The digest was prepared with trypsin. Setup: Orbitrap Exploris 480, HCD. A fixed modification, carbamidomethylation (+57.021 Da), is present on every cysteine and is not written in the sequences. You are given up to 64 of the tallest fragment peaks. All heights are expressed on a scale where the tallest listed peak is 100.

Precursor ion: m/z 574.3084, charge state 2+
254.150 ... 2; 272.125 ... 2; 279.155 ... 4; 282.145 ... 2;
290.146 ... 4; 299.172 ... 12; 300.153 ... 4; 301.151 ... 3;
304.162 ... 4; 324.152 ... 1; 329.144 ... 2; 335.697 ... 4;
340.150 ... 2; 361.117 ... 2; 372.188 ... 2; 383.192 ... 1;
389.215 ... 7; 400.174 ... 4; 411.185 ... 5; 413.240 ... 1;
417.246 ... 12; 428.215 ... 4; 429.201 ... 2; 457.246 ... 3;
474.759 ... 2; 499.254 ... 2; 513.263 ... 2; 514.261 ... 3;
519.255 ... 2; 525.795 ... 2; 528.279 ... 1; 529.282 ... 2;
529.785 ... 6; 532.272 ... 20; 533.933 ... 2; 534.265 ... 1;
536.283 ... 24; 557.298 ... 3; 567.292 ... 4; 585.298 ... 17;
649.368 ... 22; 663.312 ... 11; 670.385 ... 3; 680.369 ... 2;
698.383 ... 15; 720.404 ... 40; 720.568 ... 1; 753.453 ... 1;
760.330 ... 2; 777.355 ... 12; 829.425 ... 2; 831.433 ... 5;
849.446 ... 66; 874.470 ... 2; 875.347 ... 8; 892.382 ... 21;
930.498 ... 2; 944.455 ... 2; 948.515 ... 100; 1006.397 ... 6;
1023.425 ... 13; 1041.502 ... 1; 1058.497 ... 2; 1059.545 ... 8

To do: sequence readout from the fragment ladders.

Taking the precursor at m/z 574.3084 with its charge of 2+, we get a neutral mass of 1146.602 Da.

y series, read from the C-terminus, starting from water plus a proton (19.018):
y2 290.146: +271.128 = a gap, perhaps D + R
y3 389.215: +99.069 = V
y4 536.283: +147.068 = F
y5 649.368: +113.085 = L/I
y6 720.404: +71.036 = A
y7 849.446: +129.042 = E
y8 948.515: +99.069 = V
Mass difference, last y ion to MH+: 199.09 = a gap, perhaps A + Q

b series read N-terminus first; origin at a proton (1.007):
b ion 299.172: +298.165 = a gap that this step does not resolve
b ion 428.215: +129.043 = E
b ion 499.254: +71.039 = A

Together the steps give <gap 199.09>VEALFV<gap 271.128>, with each open stretch written as its mass. L = Leu or Ile.

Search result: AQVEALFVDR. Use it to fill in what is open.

The gap of 199.09 is AQ, calculated 199.096.
The gap of 271.128 is DR, calculated 271.128.
Total: 1146.603 Da calculated, 1146.602 Da from the precursor.

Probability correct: 99%
Peak labels: 282.145 b3-NH3, 290.146 y2, 299.172 b3, 300.153 VEA internal, 372.188 y3-NH3, 389.215 y3, 411.185 b4-NH3, 413.240 VEAL internal, 428.215 b4, 474.759 y8^2+, 499.254 b5, 519.255 y4-NH3, 529.785 y9-H2O^2+, 536.283 y4, 649.368 y5, 720.404 y6, 831.433 y7-H2O, 849.446 y7, 930.498 y8-H2O, 948.515 y8, 1059.545 y9-NH3
Apparently also in the isolation window: GKDGVGAIMDNMDLER (3+), giving 301.151 b3, 304.162 y2, 417.246 y3, 514.261 b6, 532.272 y4, 585.298 b7, 663.312 y5, 698.383 b8, 777.355 y6, 829.425 b9, 892.382 y7, 944.455 b10, 1023.425 y8, 1058.497 b11